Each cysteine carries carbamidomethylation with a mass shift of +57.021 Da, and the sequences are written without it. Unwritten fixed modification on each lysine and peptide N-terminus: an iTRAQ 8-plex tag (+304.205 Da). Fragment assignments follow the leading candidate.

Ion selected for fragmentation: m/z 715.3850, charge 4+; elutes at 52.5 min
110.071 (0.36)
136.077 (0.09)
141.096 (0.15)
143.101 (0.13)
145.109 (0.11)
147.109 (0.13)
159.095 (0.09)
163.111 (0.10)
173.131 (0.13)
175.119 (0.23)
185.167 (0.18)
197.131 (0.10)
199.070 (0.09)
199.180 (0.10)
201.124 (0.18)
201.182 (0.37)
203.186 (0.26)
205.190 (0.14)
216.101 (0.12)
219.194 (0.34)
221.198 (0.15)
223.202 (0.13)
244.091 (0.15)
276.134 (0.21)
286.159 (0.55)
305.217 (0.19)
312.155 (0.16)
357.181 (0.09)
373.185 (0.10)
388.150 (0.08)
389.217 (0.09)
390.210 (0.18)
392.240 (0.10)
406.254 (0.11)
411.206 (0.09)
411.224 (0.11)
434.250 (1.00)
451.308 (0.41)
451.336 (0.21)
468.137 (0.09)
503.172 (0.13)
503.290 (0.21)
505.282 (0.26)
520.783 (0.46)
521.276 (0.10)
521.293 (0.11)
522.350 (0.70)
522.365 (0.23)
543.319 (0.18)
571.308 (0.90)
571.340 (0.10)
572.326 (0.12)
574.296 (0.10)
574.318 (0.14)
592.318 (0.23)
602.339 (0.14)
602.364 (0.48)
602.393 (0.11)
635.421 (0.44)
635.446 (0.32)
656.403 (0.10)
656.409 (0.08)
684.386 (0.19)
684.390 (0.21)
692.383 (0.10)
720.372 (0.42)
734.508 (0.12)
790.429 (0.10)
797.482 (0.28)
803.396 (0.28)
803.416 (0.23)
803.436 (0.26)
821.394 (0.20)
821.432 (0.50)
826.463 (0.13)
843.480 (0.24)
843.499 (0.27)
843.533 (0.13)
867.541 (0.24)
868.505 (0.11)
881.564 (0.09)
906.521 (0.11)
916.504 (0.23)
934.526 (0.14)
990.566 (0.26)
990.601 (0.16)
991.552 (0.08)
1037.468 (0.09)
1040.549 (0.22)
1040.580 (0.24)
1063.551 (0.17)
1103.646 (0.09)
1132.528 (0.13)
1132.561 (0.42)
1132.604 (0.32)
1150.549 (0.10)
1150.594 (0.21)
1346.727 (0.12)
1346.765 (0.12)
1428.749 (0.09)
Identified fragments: {"b1": 434.250, "y2": 522.350, "b5": 821.432, "b8-H2O": 1132.561, "b4": 720.372, "y3": 635.446, "b3": 592.318, "b5-H2O": 803.416, "b6-H2O": 916.504, "b8": 1150.594, "b7": 1063.551, "b3-H2O": 574.318, "b6": 934.526, "y4": 734.508, "a6": 906.521, "a1": 406.254, "y10²⁺": 692.383, "y5": 881.564}
Leading candidate: EASQTLESILVSGDQDFVIAK, probability 0.99
PTMs: only the fixed ones
Formula: C112[13C]14H208N30[15N]2O42
Error: -14.9 ppm
Share of listed intensity explained: 25%
Protein match: protein-disulfide reductase (Ahy_A03g011098, A0A445DPK4)
Protein's organism: Arachis hypogaea
Precursor neutral mass: 2857.511 Da
Residues the ladder does not order: A2-S3, I9-V11, S12-D16, A20-K21
Apparently also in the isolation window: EHILAGDIFQIVLSQR [z=3] - y1 175.119, y3 390.210, y4 503.290, y5 602.364, b4 797.482, y7 843.499, y8 990.566

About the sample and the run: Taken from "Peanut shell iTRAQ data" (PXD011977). Material from Arachis hypogaea was analysed. Experimental condition: run type: fraction series; material: shell; extract: high-pH reversed-phase peptide fraction; itraq channels: mixed treatment conditions. Digest: trypsin. Instrument = TripleTOF 5600.